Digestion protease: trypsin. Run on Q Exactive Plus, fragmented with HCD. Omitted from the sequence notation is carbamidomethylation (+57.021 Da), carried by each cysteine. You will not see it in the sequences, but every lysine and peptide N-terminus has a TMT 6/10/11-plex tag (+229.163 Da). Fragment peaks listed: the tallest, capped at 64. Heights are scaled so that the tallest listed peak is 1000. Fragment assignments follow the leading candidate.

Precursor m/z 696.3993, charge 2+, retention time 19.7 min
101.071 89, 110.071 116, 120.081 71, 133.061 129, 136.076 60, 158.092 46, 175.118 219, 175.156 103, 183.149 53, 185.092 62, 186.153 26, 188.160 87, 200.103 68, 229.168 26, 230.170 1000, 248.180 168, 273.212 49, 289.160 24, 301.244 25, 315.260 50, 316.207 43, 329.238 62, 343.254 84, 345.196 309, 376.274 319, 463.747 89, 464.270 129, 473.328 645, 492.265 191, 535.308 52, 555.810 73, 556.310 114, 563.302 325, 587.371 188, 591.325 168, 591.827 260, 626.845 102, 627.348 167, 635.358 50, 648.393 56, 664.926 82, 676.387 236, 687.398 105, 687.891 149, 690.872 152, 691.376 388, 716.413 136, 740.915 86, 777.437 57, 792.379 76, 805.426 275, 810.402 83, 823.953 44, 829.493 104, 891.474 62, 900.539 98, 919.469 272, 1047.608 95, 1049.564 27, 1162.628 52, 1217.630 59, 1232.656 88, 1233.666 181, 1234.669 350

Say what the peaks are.
120.08: Imm-F; 230.17: cleaved tag; 345.20: b1; 376.27: y1; 464.27: a2; 473.33: y2; 492.27: b2; 535.31: a3; 563.30: b3; 587.37: y3; 648.39: a4; 676.39: b4; 687.40: prec-H2O++; 687.89: prec-NH3++; 716.41: y4; 777.44: a5; 805.43: b5; 829.49: y5; 891.47: a6; 900.54: y6; 919.47: b6; 1047.61: y7

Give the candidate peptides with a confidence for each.
* DFALENPK, probability 99%

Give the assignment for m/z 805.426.
m/z 805.426 is due to b5, that is, the first 5 residues (DFALE), charge 1+.

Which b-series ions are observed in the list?
b1, b2, b3, b4, b5 and b6.

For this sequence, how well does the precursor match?
The theoretical m/z is 696.4004, which gives an error of -1.6 ppm.

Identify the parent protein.
Right handed beta helix domain-containing protein (EKJ_11830, A0A3T1CH77), residues 103 to 110; it is shared, with other genes numbering 1.